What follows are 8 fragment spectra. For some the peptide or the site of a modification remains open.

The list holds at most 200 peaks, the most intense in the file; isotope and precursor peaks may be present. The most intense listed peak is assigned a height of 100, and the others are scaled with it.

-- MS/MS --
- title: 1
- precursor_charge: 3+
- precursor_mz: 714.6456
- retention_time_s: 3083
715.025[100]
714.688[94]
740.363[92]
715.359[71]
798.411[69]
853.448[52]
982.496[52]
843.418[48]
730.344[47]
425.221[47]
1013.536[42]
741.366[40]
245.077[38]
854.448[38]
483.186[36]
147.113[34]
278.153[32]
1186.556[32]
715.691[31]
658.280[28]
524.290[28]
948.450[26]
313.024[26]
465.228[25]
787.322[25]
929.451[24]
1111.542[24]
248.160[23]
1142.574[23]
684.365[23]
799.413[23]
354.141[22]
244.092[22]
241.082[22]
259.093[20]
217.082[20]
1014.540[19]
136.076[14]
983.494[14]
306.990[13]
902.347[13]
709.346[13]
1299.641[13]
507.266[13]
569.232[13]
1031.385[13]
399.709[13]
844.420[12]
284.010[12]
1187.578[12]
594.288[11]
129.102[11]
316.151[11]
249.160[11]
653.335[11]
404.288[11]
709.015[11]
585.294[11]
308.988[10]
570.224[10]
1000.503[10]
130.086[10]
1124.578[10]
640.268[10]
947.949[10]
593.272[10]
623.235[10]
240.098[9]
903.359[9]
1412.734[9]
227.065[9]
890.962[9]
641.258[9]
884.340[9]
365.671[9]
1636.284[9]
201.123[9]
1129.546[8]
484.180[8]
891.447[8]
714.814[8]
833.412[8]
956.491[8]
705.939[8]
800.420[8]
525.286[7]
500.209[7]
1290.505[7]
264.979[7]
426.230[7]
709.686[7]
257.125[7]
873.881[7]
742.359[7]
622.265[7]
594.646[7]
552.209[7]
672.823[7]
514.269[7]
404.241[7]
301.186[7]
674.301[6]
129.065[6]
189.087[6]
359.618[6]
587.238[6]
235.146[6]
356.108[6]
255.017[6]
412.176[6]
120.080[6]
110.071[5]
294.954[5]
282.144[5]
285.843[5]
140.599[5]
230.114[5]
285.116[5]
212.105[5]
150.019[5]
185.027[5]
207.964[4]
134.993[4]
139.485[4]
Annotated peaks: 147.113 is y_1; 278.153 is y_2; 425.221 is y_3; 524.290 is y_4; 653.335 is y_5; 740.363 is y_6; 853.448 is y_7; 982.496 is y_8; 1111.542 is y_9; 257.125 is b_2; 500.209 is b_4; 587.238 is b_5; 658.280 is b_6; 787.322 is b_7; 902.347 is b_8; 1031.385 is b_9; 129.102 is y_1-H2O; 130.086 is y_1-NH3; 507.266 is y_4-NH3; 240.098 is b_2-NH3; 354.141 is b_3-NH3; 483.186 is b_4-NH3; 569.232 is b_5-H2O; 640.268 is b_6-H2O; 641.258 is b_6-NH3; 884.340 is b_8-H2O; 316.151 is internal SEV; 120.080 is imm. F; 741.366 is y_6 iso1; 854.448 is y_7 iso1; 983.494 is y_8 iso1
Proposed peptides:
1. QQNESAEDEQ(deam)ELSEVFMK: fairly confident
Modified residues: deamidation on Q10 | Molecular formula: C88H136N22O38S | Calculated mass: 2140.9107 Da | Explained intensity: 33% | Bond coverage: 15 of 17 | Observed mass: 2140.915 Da

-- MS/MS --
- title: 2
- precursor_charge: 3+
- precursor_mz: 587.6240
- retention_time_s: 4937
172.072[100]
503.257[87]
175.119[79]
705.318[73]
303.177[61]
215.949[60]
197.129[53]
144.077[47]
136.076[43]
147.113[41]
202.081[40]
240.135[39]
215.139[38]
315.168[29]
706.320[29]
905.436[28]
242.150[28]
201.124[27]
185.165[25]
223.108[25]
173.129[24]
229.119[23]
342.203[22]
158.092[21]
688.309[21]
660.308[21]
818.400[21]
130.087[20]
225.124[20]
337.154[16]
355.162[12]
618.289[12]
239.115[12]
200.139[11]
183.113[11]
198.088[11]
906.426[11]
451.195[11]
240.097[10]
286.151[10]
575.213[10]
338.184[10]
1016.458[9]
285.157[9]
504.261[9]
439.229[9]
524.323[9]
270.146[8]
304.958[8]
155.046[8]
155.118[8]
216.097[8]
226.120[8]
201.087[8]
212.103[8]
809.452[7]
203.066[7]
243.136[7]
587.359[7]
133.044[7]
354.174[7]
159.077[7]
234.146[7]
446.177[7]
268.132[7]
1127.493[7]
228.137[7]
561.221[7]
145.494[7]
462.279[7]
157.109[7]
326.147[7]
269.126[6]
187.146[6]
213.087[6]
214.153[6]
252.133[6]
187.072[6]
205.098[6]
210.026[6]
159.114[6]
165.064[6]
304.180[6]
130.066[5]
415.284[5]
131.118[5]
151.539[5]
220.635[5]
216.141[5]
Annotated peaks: 175.119 is y_1; 303.177 is y_2; 503.257 is y_4; 252.133 is y_4++; 618.289 is y_5; 705.318 is y_6; 818.400 is y_7; 905.436 is y_8; 172.072 is b_1; 285.157 is b_2; 157.109 is y_1-H2O; 158.092 is y_1-NH3; 286.151 is y_2-NH3; 1016.458 is y_9-NH3; 268.132 is b_2-NH3; 354.174 is b_3-H2O; 355.162 is b_3-NH3; 144.077 is a_1; 315.168 is internal ISN; 304.180 is y_2 iso1; 504.261 is y_4 iso1; 706.320 is y_6 iso1
Proposed peptides:
1. (carb)-QISNLQQSISDAEQR via the M+1 peak: fairly confident
Modified residues: carbamylation on the N-terminus | Molecular formula: C70H118N24O29 | Calculated mass: 1758.8497 Da | Explained intensity: 41% | Bond coverage: 9 of 14 | Observed mass: 1759.850 Da (M+1 peak)

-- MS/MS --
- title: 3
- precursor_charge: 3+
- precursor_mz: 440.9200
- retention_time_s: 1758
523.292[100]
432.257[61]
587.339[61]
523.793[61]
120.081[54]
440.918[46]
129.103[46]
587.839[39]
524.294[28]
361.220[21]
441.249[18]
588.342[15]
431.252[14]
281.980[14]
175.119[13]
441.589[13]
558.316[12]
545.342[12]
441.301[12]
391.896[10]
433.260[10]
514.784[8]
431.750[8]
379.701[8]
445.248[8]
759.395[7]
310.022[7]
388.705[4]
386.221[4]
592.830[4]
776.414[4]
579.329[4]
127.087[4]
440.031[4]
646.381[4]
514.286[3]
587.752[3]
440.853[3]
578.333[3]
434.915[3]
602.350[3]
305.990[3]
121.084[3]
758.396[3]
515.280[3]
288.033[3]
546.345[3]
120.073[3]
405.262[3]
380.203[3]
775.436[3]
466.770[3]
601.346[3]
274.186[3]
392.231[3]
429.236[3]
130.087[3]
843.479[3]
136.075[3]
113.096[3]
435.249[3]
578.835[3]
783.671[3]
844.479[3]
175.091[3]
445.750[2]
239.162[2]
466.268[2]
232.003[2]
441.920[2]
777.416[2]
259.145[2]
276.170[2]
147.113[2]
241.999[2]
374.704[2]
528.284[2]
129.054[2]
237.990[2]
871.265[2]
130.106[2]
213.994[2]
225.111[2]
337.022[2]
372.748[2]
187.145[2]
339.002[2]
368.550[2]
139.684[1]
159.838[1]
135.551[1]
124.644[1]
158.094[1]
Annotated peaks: 175.119 is y_1; 274.186 is y_2; 361.220 is y_3; 432.257 is y_4; 545.342 is y_5; 646.381 is y_6; 775.436 is y_7; 466.268 is y_8++; 523.292 is y_9++; 587.339 is y_10++; 391.896 is y_10+++; 276.170 is b_2; 776.414 is b_6; 388.705 is b_6++; 445.248 is b_7++; 158.094 is y_1-NH3; 514.286 is y_9-H2O++; 514.784 is y_9-NH3++; 578.333 is y_10-H2O++; 259.145 is b_2-NH3; 758.396 is b_6-H2O; 379.701 is b_6-H2O++; 434.915 is p-H2O+++; 440.918 is p+++; 120.081 is imm. F; 121.084 is imm. F iso1; 380.203 is b_6-H2O++ iso1; 392.231 is y_10+++ iso1; 433.260 is y_4 iso1; 435.249 is p-H2O+++ iso1; 441.249 is p+++ iso1; 445.750 is b_7++ iso1; 466.770 is y_8++ iso1; 523.793 is y_9++ iso1; 524.294 is y_9++ iso2; 546.345 is y_5 iso1; 578.835 is y_10-H2O++ iso1; 587.839 is y_10++ iso1; 588.342 is y_10++ iso2; 777.416 is b_6 iso1
Proposed peptides:
1. FKNRETIASVR: fairly confident
Modified residues: none | Molecular formula: C57H97N19O17 | Calculated mass: 1319.7310 Da | Explained intensity: 72% | Bond coverage: 10 of 10 | Observed mass: 1319.738 Da

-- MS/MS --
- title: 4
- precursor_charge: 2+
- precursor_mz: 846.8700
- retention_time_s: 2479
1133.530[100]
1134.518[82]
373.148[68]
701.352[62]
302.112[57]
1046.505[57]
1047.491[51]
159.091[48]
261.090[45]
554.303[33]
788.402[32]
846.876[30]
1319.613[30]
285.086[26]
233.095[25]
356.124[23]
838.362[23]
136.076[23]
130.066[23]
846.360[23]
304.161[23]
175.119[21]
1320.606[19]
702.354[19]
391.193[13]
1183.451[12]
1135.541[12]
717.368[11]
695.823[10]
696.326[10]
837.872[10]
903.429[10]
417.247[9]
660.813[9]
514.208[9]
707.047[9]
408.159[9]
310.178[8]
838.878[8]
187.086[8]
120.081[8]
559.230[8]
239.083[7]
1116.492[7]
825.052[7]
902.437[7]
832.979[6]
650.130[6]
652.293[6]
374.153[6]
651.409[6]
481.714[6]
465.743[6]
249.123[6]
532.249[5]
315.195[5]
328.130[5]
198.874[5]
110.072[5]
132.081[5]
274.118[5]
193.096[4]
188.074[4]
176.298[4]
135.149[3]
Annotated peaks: 175.119 is y_1; 304.161 is y_2; 417.247 is y_3; 554.303 is y_4; 717.368 is y_5; 788.402 is y_6; 903.429 is y_7; 1047.491 is y_9; 1134.518 is y_10; 660.813 is y_11++; 302.112 is b_2; 373.148 is b_3; 559.230 is b_4; 1116.492 is y_10-H2O; 652.293 is y_11-NH3++; 274.118 is a_2; 837.872 is p-H2O++; 838.362 is p-NH3++; 846.876 is p++; 110.072 is imm. H; 136.076 is imm. Y; 159.091 is imm. W; 374.153 is b_3 iso1
Proposed peptides:
1. WDAWSGSN(deam)AYHIER: fairly confident
2. WDAWSGSNAYHIER via the M+1 peak: doubtful
Modified residues: deamidation on N8 | Molecular formula: C76H101N21O24 | Calculated mass: 1691.7328 Da | Explained intensity: 46% | Bond coverage: 11 of 13 | Observed mass: 1691.725 Da

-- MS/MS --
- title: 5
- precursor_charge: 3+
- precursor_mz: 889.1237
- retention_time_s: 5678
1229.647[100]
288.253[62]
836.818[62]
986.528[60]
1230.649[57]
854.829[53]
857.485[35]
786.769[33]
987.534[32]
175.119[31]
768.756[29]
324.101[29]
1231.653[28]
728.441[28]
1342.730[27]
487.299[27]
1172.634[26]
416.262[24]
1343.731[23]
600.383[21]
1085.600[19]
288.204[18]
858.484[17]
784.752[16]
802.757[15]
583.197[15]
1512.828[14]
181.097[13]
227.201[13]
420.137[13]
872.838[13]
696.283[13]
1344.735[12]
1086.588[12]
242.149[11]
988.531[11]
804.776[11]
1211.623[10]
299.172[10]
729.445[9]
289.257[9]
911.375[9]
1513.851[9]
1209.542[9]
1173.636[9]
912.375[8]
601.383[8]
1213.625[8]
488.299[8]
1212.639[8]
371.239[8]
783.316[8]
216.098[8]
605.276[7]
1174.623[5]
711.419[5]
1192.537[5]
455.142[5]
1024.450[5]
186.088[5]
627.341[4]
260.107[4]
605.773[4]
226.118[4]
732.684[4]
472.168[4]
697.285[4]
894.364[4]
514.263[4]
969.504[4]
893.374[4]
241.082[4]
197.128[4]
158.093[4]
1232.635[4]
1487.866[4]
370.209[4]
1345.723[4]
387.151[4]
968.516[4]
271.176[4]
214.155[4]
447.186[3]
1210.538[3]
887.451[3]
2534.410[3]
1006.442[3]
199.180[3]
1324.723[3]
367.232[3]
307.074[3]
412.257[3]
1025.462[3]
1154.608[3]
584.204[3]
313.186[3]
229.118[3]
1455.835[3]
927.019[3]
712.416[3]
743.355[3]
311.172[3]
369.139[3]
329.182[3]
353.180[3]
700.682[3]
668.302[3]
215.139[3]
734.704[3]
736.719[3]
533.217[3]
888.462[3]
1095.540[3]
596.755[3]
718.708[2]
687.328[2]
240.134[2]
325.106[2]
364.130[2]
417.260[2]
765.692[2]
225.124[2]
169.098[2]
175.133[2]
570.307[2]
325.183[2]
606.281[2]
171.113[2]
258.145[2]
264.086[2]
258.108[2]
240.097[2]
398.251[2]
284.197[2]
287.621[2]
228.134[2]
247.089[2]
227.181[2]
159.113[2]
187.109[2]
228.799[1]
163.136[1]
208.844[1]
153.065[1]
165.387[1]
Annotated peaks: 175.119 is y_1; 288.204 is y_2; 416.262 is y_3; 487.299 is y_4; 600.383 is y_5; 728.441 is y_6; 857.485 is y_7; 986.528 is y_8; 1085.600 is y_9; 1172.634 is y_10; 1229.647 is y_11; 1342.730 is y_12; 1512.828 is y_14; 324.101 is b_2; 455.142 is b_3; 583.197 is b_4; 696.283 is b_5; 783.316 is b_6; 911.375 is b_7; 1024.450 is b_8; 1209.542 is b_10; 158.093 is y_1-NH3; 271.176 is y_2-NH3; 398.251 is y_3-H2O; 711.419 is y_6-NH3; 968.516 is y_8-H2O; 969.504 is y_8-NH3; 1154.608 is y_10-H2O; 1324.723 is y_12-H2O; 1006.442 is b_8-H2O; 159.113 is internal SV-CO; 169.098 is internal SV-H2O; 171.113 is internal GL; 186.088 is internal QG; 187.109 is internal SV; 214.155 is internal QL-CO; 216.098 is internal SQ; 229.118 is internal VE; 240.097 is internal EQ-H2O; 240.134 is internal IGS-H2O; 242.149 is internal QL; 258.108 is internal EQ; 258.145 is internal IGS; 260.107 is internal MQ; 284.197 is internal GLI; 299.172 is internal IQG; 311.172 is internal QLS-H2O; 313.186 is internal QLA; 329.182 is internal QLS; 369.139 is internal EEQ-H2O; 370.209 is internal QIQ; 387.151 is internal EEQ; 412.257 is internal IQGL; 420.137 is internal C(cam)MQ; 533.217 is internal C(cam)MQL; 325.106 is b_2 iso1; 488.299 is y_4 iso1; 584.204 is b_4 iso1; 601.383 is y_5 iso1; 697.285 is b_5 iso1; 712.416 is y_6-NH3 iso1; 729.445 is y_6 iso1; 858.484 is y_7 iso1; 912.375 is b_7 iso1; 987.534 is y_8 iso1; 988.531 is y_8 iso2; 1025.462 is b_8 iso1; 1173.636 is y_10 iso1; 1210.538 is b_10 iso1; 1230.649 is y_11 iso1; 1231.653 is y_11 iso2; 1343.731 is y_12 iso1; 1344.735 is y_12 iso2
Proposed peptides:
1. YC(cam)MQLSQIQGLIGSVEEQLAQLR via the M+1 peak: fairly confident
Modified residues: carbamidomethylation on C2 | Molecular formula: C114H190N32O37S2 | Calculated mass: 2663.3411 Da | Explained intensity: 62% | Bond coverage: 21 of 22 | Observed mass: 2664.349 Da (M+1 peak)

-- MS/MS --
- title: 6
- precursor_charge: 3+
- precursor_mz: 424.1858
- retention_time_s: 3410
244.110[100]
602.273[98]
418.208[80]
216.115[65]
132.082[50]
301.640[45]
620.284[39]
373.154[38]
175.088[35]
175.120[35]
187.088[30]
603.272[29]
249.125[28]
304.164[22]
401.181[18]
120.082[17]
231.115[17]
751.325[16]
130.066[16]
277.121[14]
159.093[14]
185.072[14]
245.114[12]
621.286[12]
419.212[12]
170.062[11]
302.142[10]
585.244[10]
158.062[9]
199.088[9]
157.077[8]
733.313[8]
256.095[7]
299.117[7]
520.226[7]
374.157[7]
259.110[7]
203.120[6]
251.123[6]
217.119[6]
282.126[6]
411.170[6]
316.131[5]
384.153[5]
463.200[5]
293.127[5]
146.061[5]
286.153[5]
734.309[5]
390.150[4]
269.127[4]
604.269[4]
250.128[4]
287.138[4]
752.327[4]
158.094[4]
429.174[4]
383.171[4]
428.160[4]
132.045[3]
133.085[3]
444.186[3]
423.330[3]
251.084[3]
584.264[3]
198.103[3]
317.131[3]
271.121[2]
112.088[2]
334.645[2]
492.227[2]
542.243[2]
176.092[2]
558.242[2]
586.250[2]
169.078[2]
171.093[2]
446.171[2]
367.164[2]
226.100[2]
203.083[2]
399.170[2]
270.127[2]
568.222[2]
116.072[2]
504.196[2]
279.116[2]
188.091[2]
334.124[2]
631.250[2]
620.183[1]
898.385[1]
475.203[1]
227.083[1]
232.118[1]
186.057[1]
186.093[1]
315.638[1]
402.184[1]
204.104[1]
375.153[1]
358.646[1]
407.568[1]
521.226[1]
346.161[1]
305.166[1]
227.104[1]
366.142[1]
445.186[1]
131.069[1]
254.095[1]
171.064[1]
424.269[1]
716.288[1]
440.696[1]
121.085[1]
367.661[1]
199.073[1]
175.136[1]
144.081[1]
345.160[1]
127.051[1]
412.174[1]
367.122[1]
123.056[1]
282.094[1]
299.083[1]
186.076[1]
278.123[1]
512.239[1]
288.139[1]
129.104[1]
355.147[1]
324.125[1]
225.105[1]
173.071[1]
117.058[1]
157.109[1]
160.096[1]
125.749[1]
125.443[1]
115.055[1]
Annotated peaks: 175.120 is y_1; 304.164 is y_2; 418.208 is y_3; 620.284 is y_4; 751.325 is y_5; 244.110 is b_2; 373.154 is b_3; 520.226 is b_4; 157.109 is y_1-H2O; 158.094 is y_1-NH3; 286.153 is y_2-H2O; 287.138 is y_2-NH3; 401.181 is y_3-NH3; 602.273 is y_4-H2O; 301.640 is y_4-H2O++; 733.313 is y_5-H2O; 367.164 is y_5-H2O++; 440.696 is y_6-H2O++; 226.100 is b_2-H2O; 355.147 is b_3-H2O; 216.115 is a_2; 345.160 is a_3; 492.227 is a_4; 249.125 is internal EF-CO; 251.123 is internal FM-CO; 259.110 is internal EF-H2O; 277.121 is internal EF; 279.116 is internal FM; 288.139 is internal WE-CO; 316.131 is internal WE; 334.124 is internal MW(ox); 428.160 is internal W(ox)NE-H2O; 446.171 is internal W(ox)NE; 463.200 is internal WEF; 112.088 is imm. R-NH3; 120.082 is imm. F; 159.093 is imm. W; 121.085 is imm. F iso1; 160.096 is imm. W iso1; 217.119 is a_2 iso1; 245.114 is b_2 iso1; 250.128 is internal EF-CO iso1; 278.123 is internal EF iso1; 302.142 is y_4-H2O++ iso1; 305.166 is y_2 iso1; 374.157 is b_3 iso1; 402.184 is y_3-NH3 iso1; 419.212 is y_3 iso1; 521.226 is b_4 iso1; 603.272 is y_4-H2O iso1; 621.286 is y_4 iso1; 752.327 is y_5 iso1
Proposed peptides:
1. GWEFMW(ox)NER: tentative
2. GWEFM(ox)WNER: tentative
Observed mass: 1269.536 Da

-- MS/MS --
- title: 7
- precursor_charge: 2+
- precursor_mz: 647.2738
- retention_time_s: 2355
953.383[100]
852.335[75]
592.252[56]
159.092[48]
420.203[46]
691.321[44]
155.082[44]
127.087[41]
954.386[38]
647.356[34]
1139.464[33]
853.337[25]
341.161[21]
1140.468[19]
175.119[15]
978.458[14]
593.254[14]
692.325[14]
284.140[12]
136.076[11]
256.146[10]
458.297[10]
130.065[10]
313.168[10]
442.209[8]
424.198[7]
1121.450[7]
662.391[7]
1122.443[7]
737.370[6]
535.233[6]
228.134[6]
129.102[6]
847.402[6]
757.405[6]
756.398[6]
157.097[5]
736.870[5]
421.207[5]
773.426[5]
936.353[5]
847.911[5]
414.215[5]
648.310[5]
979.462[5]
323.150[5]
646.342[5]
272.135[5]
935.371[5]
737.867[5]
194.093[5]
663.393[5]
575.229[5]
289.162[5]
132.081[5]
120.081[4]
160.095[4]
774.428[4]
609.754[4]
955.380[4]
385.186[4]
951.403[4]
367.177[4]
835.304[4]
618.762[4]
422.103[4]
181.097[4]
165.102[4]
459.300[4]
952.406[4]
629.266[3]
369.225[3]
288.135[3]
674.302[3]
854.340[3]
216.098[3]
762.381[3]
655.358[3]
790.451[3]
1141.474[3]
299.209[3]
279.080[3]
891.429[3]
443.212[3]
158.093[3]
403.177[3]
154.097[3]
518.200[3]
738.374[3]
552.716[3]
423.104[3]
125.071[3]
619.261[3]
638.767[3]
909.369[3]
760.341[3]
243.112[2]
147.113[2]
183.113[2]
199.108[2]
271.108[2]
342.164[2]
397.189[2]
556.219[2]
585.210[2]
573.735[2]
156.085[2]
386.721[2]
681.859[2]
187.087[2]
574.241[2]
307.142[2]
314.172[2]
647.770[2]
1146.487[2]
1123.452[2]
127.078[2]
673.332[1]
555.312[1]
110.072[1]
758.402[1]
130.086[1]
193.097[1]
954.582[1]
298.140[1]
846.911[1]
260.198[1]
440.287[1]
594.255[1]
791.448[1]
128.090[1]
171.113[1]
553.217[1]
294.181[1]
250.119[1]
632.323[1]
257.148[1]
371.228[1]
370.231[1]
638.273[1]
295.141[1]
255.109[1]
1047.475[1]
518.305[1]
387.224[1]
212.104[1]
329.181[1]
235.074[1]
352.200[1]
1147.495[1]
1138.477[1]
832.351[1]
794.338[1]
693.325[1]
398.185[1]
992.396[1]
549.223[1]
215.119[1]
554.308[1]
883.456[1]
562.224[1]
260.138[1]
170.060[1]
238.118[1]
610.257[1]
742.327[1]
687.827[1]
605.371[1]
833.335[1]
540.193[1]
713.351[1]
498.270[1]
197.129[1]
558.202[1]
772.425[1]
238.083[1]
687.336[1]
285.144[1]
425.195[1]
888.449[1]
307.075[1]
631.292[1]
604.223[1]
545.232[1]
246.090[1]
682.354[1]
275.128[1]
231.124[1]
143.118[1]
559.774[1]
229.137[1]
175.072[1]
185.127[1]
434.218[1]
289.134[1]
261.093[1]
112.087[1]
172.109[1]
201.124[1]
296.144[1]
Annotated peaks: 175.119 is y_1; 852.335 is y_7; 953.383 is y_8; 1139.464 is y_9; 618.762 is y_10++; 155.082 is b_2; 341.161 is b_3; 442.209 is b_4; 158.093 is y_1-NH3; 272.135 is y_2-H2O; 403.177 is y_3-H2O; 518.200 is y_4-H2O; 575.229 is y_5-H2O; 835.304 is y_7-NH3; 935.371 is y_8-H2O; 936.353 is y_8-NH3; 1121.450 is y_9-H2O; 609.754 is y_10-H2O++; 323.150 is b_3-H2O; 424.198 is b_4-H2O; 127.087 is a_2; 313.168 is a_3; 414.215 is a_4; 638.273 is p-H2O++; 129.102 is internal VG-CO; 157.097 is internal VG; 256.146 is internal PW-CO; 260.138 is internal WT-CO; 284.140 is internal PW; 288.135 is internal WT; 367.177 is internal PWT-H2O; 385.186 is internal PWT; 112.087 is imm. R-NH3; 159.092 is imm. W; 128.090 is a_2 iso1; 156.085 is b_2 iso1; 160.095 is imm. W iso1; 257.148 is internal PW-CO iso1; 285.144 is internal PW iso1; 314.172 is a_3 iso1; 342.164 is b_3 iso1; 443.212 is b_4 iso1; 610.257 is y_10-H2O++ iso1; 619.261 is y_10++ iso1; 853.337 is y_7 iso1; 854.340 is y_7 iso2; 954.386 is y_8 iso1; 1140.468 is y_9 iso1; 1141.474 is y_9 iso2
Proposed peptides:
1. GPWTC(cam)VGDMN(deam)R: fairly confident
Modified residues: carbamidomethylation on C5 and deamidation on N10 | Molecular formula: C53H80N16O18S2 | Calculated mass: 1292.5278 Da | Explained intensity: 52% | Bond coverage: 5 of 10 | Observed mass: 1292.533 Da

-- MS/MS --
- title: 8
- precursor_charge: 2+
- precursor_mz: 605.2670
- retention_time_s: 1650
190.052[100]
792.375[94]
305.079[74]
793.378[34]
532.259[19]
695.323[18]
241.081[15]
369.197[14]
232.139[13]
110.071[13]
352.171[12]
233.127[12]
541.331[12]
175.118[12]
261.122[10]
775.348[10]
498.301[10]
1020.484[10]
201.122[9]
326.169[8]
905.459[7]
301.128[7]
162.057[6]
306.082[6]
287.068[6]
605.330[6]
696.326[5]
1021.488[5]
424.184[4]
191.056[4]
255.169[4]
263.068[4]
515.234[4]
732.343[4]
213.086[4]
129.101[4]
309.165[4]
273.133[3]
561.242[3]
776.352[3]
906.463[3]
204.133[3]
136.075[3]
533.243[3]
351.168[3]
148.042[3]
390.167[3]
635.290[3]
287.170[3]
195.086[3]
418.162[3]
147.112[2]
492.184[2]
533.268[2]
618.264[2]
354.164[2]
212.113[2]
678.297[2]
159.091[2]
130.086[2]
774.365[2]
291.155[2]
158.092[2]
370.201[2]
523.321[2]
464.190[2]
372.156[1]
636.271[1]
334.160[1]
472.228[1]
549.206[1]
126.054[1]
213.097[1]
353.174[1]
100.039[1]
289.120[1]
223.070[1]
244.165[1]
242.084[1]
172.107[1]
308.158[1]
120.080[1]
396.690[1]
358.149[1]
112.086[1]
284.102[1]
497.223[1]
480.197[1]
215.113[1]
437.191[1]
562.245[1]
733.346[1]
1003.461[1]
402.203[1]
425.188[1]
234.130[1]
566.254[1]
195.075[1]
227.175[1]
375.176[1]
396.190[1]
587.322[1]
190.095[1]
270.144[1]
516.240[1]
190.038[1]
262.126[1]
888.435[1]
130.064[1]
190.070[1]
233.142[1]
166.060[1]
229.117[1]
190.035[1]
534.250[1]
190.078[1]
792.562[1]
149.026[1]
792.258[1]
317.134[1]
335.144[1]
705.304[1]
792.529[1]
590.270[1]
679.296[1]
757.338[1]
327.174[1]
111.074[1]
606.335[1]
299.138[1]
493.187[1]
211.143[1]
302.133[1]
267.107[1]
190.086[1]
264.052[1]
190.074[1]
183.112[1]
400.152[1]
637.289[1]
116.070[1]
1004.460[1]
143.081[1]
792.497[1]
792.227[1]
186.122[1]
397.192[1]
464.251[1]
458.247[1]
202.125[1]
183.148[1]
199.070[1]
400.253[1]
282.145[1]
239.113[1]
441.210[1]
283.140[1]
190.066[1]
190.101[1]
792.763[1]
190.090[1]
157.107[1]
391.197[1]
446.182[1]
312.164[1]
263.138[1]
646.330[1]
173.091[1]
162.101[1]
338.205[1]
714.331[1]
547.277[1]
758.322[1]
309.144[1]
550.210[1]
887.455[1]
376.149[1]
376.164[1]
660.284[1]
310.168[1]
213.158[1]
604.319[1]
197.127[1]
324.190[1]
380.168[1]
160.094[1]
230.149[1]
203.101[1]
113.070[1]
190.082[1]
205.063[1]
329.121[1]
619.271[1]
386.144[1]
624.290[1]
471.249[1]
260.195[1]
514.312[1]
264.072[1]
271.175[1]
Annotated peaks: 175.118 is y_1; 232.139 is y_2; 369.197 is y_3; 532.259 is y_4; 695.323 is y_5; 792.375 is y_6; 396.690 is y_6++; 905.459 is y_7; 1020.484 is y_8; 190.052 is b_1; 305.079 is b_2; 418.162 is b_3; 157.107 is y_1-H2O; 158.092 is y_1-NH3; 215.113 is y_2-NH3; 352.171 is y_3-NH3; 515.234 is y_4-NH3; 678.297 is y_5-NH3; 775.348 is y_6-NH3; 888.435 is y_7-NH3; 1003.461 is y_8-NH3; 241.081 is b_2-CH4SO; 287.068 is b_2-H2O; 354.164 is b_3-CH4SO; 400.152 is b_3-H2O; 162.057 is a_1; 390.167 is a_3; 183.148 is internal LP-CO; 195.086 is internal HG; 201.122 is internal DL-CO; 211.143 is internal LP; 229.117 is internal DL; 233.127 is internal PY-CO; 261.122 is internal PY; 273.133 is internal YH-CO; 301.128 is internal YH; 326.169 is internal DLP; 358.149 is internal YHG; 424.184 is internal PYY; 464.190 is internal YYH; 561.242 is internal PYYH; 618.264 is internal PYYHG; 110.071 is imm. H; 112.086 is imm. R-NH3; 136.075 is imm. Y; 111.074 is imm. H iso1; 202.125 is internal DL-CO iso1; 233.142 is y_2 iso1; 234.130 is internal PY-CO iso1; 242.084 is b_2-CH4SO iso1; 262.126 is internal PY iso1; 302.133 is internal YH iso1; 306.082 is b_2 iso1; 327.174 is internal DLP iso1; 353.174 is y_3-NH3 iso1; 370.201 is y_3 iso1; 397.192 is y_6++ iso1; 425.188 is internal PYY iso1; 516.240 is y_4-NH3 iso1; 562.245 is internal PYYH iso1; 619.271 is internal PYYHG iso1; 679.296 is y_5-NH3 iso1; 696.326 is y_5 iso1; 776.352 is y_6-NH3 iso1; 906.463 is y_7 iso1; 1004.460 is y_8-NH3 iso1; 1021.488 is y_8 iso1
Proposed peptides:
1. (ac)-M(ox)DLPYYHGR: confident
Modified residues: acetylation on the N-terminus and oxidation on M1 | Molecular formula: C54H76N14O16S | Calculated mass: 1208.5284 Da | Explained intensity: 74% | Bond coverage: 8 of 8 | Observed mass: 1208.519 Da

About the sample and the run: In terms of species, the sample is from Homo sapiens. Proteins were cut into peptides with trypsin. Fragmentation by HCD.